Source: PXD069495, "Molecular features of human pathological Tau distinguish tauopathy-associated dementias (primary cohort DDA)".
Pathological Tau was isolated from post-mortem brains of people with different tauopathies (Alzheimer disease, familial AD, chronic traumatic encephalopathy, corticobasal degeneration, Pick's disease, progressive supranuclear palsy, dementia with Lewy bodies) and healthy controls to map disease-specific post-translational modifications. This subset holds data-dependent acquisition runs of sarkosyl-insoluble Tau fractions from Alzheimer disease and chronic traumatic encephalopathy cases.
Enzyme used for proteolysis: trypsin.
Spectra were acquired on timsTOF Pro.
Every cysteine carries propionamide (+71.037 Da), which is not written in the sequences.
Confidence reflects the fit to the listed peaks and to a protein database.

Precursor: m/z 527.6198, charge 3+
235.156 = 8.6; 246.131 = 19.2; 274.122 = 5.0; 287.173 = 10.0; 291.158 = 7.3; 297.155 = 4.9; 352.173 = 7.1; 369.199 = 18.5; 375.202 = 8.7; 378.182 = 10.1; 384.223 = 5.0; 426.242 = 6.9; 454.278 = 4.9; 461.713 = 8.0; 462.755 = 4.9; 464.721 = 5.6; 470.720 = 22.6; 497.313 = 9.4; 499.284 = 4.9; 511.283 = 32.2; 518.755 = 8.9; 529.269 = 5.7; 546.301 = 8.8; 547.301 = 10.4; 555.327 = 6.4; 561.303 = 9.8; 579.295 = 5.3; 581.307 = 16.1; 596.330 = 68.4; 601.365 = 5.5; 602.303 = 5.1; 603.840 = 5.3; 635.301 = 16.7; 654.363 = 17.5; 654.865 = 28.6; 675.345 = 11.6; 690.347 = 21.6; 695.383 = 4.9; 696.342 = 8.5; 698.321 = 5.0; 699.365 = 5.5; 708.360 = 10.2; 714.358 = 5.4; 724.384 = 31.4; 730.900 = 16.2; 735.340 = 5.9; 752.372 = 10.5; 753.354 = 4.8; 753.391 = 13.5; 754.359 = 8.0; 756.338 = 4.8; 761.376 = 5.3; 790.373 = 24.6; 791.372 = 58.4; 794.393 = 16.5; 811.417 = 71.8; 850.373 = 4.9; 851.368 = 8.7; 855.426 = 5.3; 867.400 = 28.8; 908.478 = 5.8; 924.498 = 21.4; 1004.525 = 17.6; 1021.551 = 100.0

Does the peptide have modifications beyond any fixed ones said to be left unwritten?
Negative.

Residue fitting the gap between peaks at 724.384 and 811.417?
The peaks are 87.033 apart, matching serine (S) with residue mass 87.032.

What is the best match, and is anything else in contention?
CVTGKPISQGGIHGR, very high, 99%

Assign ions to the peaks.
a2 (246.131); b2 (274.122); int TGK (287.173); y3-NH3 (352.173); y3 (369.199); int TGKP (384.223); y9 2+ (462.755); y10 2+ (511.283); y6-NH3 (579.295); y6 (596.330); y12 2+ (603.840); y13 2+ (654.363); b13 2+ (675.345); y14-NH3 2+ (695.383); y7 (724.384); b7-NH3 (753.391); y8-NH3 (794.393); y8 (811.417); y9 (924.498); y10-NH3 (1004.525); y10 (1021.551)

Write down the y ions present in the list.
y3, y6, y7, y8, y9, y10, y12 and y13.

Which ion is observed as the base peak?
m/z 1021.551 represents y10, namely the last 10 residues (PISQGGIHGR), charge 1+.